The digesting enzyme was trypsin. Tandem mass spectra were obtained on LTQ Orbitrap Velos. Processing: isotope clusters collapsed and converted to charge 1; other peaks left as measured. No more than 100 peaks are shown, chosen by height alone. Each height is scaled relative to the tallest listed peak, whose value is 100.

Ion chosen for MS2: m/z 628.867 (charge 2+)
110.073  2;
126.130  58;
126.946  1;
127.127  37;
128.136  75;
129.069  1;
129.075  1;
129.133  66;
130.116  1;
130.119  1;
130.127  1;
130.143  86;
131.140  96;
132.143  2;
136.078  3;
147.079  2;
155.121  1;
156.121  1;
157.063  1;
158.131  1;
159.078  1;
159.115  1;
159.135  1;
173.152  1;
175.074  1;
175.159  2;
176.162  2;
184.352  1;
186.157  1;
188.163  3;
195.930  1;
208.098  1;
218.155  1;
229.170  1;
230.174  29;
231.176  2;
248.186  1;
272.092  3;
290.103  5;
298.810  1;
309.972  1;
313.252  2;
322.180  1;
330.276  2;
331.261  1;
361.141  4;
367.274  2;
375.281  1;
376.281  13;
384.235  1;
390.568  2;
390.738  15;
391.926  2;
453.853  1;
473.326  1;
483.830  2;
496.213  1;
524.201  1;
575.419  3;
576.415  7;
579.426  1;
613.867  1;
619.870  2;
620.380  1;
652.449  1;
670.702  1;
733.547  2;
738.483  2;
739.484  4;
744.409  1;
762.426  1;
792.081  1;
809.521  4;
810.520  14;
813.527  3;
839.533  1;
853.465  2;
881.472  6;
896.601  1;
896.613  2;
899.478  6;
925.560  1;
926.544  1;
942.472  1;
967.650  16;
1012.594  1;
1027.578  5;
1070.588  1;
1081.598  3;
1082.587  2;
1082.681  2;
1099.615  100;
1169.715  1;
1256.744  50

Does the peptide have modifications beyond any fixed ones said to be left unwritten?
Yes. Modification(s): a TMT 6/10/11-plex tag on K6 and a TMT 6/10/11-plex tag on K7.

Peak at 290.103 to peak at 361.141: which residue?
The gap is 71.038, which matches alanine (A), residue mass 71.037.

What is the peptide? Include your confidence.
SSDAYK(+229.16)K(+229.16) - 99%

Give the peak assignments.
376.28	y1 +K(+229.16)
733.55	y2 +K(+229.16)
896.61	y3 +Y
967.65	y4 +A
1082.68	y5 +D
1169.72	y6 +S
175.07	b2 +SS
290.10	b3 +D
361.14	b4 +A
881.47	b6 +YK(+229.16)
157.06	b2-18
272.09	b3-18
147.08	a2
619.87	prec-18^2+
1256.74	prec
136.08	imm. Y
230.17	whole tag
126.13	reporter ion
127.13	reporter ion
128.14	reporter ion
129.13	reporter ion
130.13	reporter ion
130.14	reporter ion
131.14	reporter ion
132.14	reporter ion 13C
231.18	whole tag 13C

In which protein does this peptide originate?
Synaptosomal-associated protein 25 (Snap25, P60879), residues 97 to 103.

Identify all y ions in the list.
y1, y2, y3, y4, y5 and y6.